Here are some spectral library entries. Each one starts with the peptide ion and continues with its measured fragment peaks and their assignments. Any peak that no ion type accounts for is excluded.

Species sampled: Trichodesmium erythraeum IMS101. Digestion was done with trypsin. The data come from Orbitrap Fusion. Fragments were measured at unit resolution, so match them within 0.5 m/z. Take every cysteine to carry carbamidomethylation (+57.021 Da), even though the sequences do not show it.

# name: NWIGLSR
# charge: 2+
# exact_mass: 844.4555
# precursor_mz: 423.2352
m/z;intensité;attribution
157.12;10;y1-H2O
158.07;19;y1-NH3
159.05;31;Imm-W
175.09;63;y1
245.09;21;y2-NH3
262.18;8;y2
273.12;57;a2
283.14;10;b2-H2O
284.10;14;b2-NH3
358.20;8;y3-NH3
432.23;96;y4
433.22;31;y4 M+1
545.29;100;y5
546.30;44;y5 M+1
P(correct): 85%

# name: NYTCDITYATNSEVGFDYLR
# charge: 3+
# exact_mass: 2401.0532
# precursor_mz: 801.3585
m/z;intensité;attribution
136.11;62;Imm-Y
175.11;41;y1
250.11;38;a2
361.17;23;b3-H2O
379.16;31;b3
451.19;39;y3
566.23;25;y4
752.30;25;y6-H2O
767.26;35;b6 or b13++
770.33;100;y6
850.29;27;b7-H2O
869.39;56;y7
998.49;39;y8
1085.46;43;y9
1199.54;25;y10
1203.53;29;b10
P(correct): 99%

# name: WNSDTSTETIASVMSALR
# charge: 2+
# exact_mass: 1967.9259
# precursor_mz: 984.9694
m/z;intensité;attribution
175.12;14;y1
284.10;40;b2-NH3
288.14;12;y2
301.13;16;b2
359.17;8;y3
371.16;8;b3-NH3
388.16;6;b3
446.27;17;y4
486.16;13;b4-NH3
559.24;8;y5-H2O
577.32;25;y5
578.34;6;y5 M+1
587.17;12;b5-NH3
588.24;6;b5-NH3 M+1
676.35;15;y6
763.37;43;y7
764.39;16;y7 M+1
817.39;7;y8-NH3
834.46;100;y8
835.40;37;y8 M+1
947.48;34;y9
948.49;11;y9 M+1
1048.53;68;y10
1049.55;32;y10 M+1
1159.55;8;y11-H2O
1177.57;35;y11
1178.51;26;y11 M+1
1260.56;7;y12-H2O
1278.67;41;y12
1279.63;22;y12 M+1
1365.63;37;y13
1366.64;35;y13 M+1
1466.66;21;y14
1467.69;17;y14 M+1
1581.74;11;y15
1582.71;10;y15 M+1
1668.69;21;y16
1669.74;23;y16 M+1
P(correct): 99%

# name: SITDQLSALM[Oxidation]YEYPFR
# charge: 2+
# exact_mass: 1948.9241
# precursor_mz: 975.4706
m/z;intensité;attribution
173.10;48;a2
175.16;26;y1
201.10;30;b2
284.15;28;b3-H2O
399.18;17;b4-H2O
402.18;32;y3-NH3
417.12;17;b4
419.15;98;y3
420.19;22;y3 M+1
527.21;18;b5-H2O
545.24;22;b5
565.24;20;y4-NH3
582.22;100;y4
583.22;26;y4 M+1
640.26;26;b6-H2O
711.29;23;y5
799.33;19;b8-NH3
874.37;42;y6
1021.37;21;y7
1134.51;37;y8
1135.47;21;y8 M+1
1292.50;34;y10
1405.71;17;y11
P(correct): 99%